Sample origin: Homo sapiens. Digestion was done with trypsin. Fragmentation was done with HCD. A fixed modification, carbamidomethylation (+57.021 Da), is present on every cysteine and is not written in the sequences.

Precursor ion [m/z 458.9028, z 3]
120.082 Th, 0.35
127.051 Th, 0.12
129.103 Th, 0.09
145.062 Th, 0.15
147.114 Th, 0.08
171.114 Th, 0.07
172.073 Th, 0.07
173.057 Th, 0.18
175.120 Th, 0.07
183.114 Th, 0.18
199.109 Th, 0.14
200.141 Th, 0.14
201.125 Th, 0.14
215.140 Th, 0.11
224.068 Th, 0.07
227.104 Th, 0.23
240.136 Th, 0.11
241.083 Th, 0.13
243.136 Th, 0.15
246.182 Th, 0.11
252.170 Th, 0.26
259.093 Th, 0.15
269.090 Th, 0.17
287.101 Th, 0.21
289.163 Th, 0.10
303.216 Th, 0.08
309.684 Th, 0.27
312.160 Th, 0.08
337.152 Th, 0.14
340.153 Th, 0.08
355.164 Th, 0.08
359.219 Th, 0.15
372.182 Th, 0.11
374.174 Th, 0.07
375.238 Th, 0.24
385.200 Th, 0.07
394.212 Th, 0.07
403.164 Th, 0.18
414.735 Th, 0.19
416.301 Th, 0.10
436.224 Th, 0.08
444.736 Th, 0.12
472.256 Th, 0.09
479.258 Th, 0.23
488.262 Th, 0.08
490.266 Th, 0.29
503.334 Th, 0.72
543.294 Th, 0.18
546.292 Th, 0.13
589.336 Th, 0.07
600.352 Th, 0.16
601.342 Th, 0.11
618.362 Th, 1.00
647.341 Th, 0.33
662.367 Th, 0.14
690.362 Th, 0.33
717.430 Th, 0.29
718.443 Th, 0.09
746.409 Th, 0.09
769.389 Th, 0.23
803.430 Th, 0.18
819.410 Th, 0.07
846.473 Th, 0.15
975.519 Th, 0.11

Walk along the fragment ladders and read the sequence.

The precursor has m/z 458.9028 and charge 3+, which gives a neutral mass of 1373.687 Da.

y series, reading in from the C-terminus, initial value water plus a proton (19.018):
y1 147.114: +128.096 = K
y2 303.216: +156.102 = R
y3 416.301: +113.085 = L/I
y4 503.334: +87.033 = S
y5 618.362: +115.028 = maybe D
y6 717.430: +99.068 = V
y7 846.473: +129.043 = E
y8 975.519: +129.046 = E
What remains between the final y ion and the whole peptide (MH+)? 399.17 = an unread stretch

Stepping through the b ions from the N-terminus, beginning from a proton (1.007):
b2 173.057: +172.050 = possibly D + G (order not shown)
b3 287.101: +114.044 = N

Joining the ladders at b 287.101 and y 975.519: 113.08 = L/I

Sequence with mass gaps: [172.050]NLEEV[115.028]SLRK. L = Leu or Ile.

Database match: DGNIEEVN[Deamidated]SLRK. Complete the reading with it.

172.050 = DG (calculated 172.048)
115.028 = N[Deamidated] (calculated 115.027)
Its calculated mass is 1373.679 Da, and the precursor gives 1373.687.

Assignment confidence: 99%
Peaks accounted for: {"y1 +K": 147.114, "y2 +R": 303.216, "y3 +L": 416.301, "y4 +S": 503.334, "y4(2+)": 252.170, "y5 +N[Deamidated]": 618.362, "y5(2+)": 309.684, "y6 +V": 717.430, "y6(2+)": 359.219, "y7 +E": 846.473, "y8 +E": 975.519, "y8(2+)": 488.262, "b2 +DG": 173.057, "b3 +N": 287.101, "y1-18": 129.103, "y3-17(2+)": 200.141, "y5-18": 600.352, "y7-18(2+)": 414.735, "y8-18(2+)": 479.258, "b3-18": 269.090, "a2": 145.062, "GN internal": 172.073, "SL-18 internal": 183.114, "SL internal": 201.125, "IE-28 internal": 215.140, "EE-18 internal": 241.083, "IE internal": 243.136, "EE internal": 259.093, "IEE internal": 372.182, "N[Deamidated]SLR internal": 472.256}